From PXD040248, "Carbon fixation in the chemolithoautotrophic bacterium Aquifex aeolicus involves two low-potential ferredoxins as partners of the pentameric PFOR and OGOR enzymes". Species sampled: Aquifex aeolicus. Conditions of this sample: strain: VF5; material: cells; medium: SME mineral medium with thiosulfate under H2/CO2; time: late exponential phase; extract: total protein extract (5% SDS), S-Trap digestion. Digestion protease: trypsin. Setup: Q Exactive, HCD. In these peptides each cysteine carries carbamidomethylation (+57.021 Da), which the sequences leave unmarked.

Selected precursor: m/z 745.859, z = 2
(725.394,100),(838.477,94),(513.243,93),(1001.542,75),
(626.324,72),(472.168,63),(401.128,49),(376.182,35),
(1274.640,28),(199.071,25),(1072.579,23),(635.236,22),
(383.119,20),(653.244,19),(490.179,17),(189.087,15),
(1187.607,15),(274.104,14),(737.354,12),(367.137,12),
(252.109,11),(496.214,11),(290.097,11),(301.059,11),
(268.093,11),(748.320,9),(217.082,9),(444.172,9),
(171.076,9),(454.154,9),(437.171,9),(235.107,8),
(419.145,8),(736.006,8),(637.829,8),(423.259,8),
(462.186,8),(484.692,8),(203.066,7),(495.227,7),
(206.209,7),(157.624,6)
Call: ESSDAYIVIHNDK [99%]
Chemical formula: C64H99N17O24
Monoisotopic mass: 1489.7049 Da
Intensity explained: 89%
Bond coverage: 9 of 12
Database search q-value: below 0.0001
Protein: Cell division protein FtsZ (ftsZ, O66809)
Protein positions: 152-164
Protein's organism: Aquifex aeolicus
Measured neutral mass: 1489.703 Da
Ions assigned:
725.394,y6
838.477,y7
513.243,y4
1001.542,y8
626.324,y5
472.168,b5-H2O
401.128,b4-H2O
376.182,y3
1274.640,y11
199.071,b2-H2O
1072.579,y9
635.236,b6-H2O
653.244,b6
490.179,b5
189.087,a2
1187.607,y10
274.104,internal SDA
737.354,p-NH3²⁺
367.137,internal HND
252.109,internal HN
496.214,y4-NH3
290.097,internal SSD
748.320,b7-H2O
217.082,b2
235.107,internal AY
419.145,b4
637.829,y11²⁺
462.186,a5
203.066,internal SD
495.227,y4-H2O